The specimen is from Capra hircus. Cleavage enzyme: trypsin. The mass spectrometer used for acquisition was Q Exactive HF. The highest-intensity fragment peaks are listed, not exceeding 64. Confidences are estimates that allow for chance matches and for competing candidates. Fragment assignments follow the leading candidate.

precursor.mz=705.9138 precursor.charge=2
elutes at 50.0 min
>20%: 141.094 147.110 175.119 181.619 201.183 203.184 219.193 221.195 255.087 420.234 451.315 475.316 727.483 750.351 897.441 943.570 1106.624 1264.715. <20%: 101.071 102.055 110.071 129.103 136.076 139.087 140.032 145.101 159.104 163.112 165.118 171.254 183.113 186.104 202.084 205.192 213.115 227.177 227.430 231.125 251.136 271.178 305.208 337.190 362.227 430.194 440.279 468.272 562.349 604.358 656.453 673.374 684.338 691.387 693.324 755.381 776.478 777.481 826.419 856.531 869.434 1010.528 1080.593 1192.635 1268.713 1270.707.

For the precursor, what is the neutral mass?
That works out to 1409.813 Da: (m/z − 1.00728) × 2.

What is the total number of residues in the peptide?
Residues: 10.

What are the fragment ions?
102.055  imm E
136.076  imm Y
175.119  y1
271.178  y2-NH3
440.279  a1
468.272  b1
656.453  y6
684.338  b3
727.483  y7
755.381  b4
826.419  b5
856.531  y8
943.570  y9
1010.528  b7

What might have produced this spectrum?
[+304.2054]-YSEAAALLIR
Assignment confidence: 99%
Competing matches: none in contention

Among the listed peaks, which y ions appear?
y1, y6, y7, y8 and y9.

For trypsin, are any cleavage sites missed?
Missed sites: 0.

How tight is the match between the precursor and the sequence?
-3.9 ppm, based on a calculated m/z of 705.9165.